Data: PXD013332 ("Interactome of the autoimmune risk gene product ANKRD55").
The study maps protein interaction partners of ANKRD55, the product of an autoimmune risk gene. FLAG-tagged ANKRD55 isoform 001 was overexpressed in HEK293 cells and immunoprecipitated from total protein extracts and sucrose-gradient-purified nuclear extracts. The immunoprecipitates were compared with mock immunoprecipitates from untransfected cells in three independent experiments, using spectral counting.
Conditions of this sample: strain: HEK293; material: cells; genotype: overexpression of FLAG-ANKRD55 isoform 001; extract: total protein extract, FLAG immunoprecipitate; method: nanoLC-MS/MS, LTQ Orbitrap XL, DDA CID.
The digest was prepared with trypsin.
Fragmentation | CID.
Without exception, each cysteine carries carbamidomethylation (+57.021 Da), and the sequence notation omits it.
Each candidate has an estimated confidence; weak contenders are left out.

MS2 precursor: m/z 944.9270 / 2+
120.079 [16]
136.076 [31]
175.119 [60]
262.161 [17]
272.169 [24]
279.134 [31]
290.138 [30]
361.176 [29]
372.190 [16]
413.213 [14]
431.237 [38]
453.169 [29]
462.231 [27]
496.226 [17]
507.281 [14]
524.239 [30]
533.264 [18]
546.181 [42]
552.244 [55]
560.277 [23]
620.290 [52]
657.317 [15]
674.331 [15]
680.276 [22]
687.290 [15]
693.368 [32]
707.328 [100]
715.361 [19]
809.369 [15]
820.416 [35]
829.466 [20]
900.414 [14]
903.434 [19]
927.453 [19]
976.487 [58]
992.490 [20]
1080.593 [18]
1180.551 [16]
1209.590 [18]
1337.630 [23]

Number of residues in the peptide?
17 amino acid residues.

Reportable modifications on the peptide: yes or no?
Affirmative: oxidation on M8.

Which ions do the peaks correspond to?
- 175.119: y1
- 462.231: y4
- 533.264: y5
- 620.290: y6
- 707.328: y7
- 820.416: y8
- 1209.590: y11
- 1337.630: y12
- 453.169: b4
- 680.276: b6
- 136.076: imm. Y

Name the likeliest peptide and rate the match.
YSSDVQEM(ox)ILSSATADR
Reliability: very strong, 99%
Alternatives: none found

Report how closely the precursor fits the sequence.
The calculated m/z is 944.9333, so the error is -6.7 ppm.

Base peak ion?
The signal at m/z 707.328 is annotated y7: the last 7 residues (SSATADR), charge 1+.

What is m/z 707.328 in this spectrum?
The signal at m/z 707.328 corresponds to y7, namely the last 7 residues (SSATADR), charge 1+.

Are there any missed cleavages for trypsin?
None present.